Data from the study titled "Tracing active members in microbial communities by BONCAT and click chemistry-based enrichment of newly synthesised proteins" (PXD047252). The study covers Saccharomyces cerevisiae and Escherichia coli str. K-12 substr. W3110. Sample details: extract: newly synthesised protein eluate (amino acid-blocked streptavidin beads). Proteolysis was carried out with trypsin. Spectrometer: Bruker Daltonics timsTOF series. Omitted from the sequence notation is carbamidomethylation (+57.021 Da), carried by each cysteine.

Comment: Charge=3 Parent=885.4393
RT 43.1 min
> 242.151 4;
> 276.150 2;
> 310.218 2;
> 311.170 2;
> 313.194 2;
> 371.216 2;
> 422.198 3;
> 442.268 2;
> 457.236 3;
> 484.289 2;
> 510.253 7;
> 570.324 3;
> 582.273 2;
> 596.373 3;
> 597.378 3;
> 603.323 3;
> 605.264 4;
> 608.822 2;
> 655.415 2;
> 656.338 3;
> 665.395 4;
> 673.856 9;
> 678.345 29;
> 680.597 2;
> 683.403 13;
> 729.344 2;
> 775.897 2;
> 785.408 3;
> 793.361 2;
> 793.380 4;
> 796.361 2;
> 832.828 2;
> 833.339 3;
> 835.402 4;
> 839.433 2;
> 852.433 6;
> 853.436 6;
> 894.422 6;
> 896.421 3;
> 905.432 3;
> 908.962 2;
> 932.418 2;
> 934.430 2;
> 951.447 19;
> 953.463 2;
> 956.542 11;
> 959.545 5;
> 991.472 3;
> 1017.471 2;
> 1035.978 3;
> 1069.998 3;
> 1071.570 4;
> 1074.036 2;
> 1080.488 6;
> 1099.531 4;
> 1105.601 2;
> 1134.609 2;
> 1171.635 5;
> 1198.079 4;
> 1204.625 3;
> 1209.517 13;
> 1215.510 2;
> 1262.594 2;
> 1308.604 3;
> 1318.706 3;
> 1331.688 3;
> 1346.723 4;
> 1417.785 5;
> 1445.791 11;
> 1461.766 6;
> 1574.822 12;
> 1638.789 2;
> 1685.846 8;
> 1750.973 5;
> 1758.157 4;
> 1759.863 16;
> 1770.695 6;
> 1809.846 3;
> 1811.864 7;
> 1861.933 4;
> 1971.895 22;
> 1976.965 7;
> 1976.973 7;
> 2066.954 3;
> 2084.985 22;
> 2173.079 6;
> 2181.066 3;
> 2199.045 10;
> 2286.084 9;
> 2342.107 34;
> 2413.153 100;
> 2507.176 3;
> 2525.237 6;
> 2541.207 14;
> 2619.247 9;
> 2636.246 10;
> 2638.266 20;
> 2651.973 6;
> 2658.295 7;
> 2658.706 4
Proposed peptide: LQAGSLLCFDKLVEEGTDPAYAEK
Confidence in the match: 99%
Modifications: only the fixed ones
Chemical formula: C117H184N28O40S
Calculated mass: 2653.2945 Da
Share of listed intensity explained: 60%
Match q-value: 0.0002
Protein match: Ketol-acid reductoisomerase (NADP(+)) (ilvC, P58256)
Protein's organism: Escherichia coli
Marked peaks:
  242.151 b2
  276.150 y2
  457.236 b5
  510.253 y4
  570.324 b6
  605.264 y11(2+)
  655.415 a7
  665.395 b7-H2O
  673.856 b12(2+)
  678.345 y6
  683.403 b7
  793.380 y7
  852.433 b15(2+)
  894.422 y8
  934.430 y9-NH3
  951.447 y9
  1080.488 y10
  1099.531 y19(2+)
  1198.079 y22-H2O(2+)
  1209.517 y11
  1262.594 y23-NH3(2+)
  1308.604 y12
  1346.723 b12
  1417.785 a13
  1445.791 b13
  1574.822 b14
  1685.846 b15-H2O
  1811.864 y16
  1861.933 b17
  1971.895 y17
  1976.965 b18
  2066.954 y18-H2O
  2084.985 y18
  2181.066 y19-NH3
  2342.107 y21
  2413.153 y22
  2541.207 y23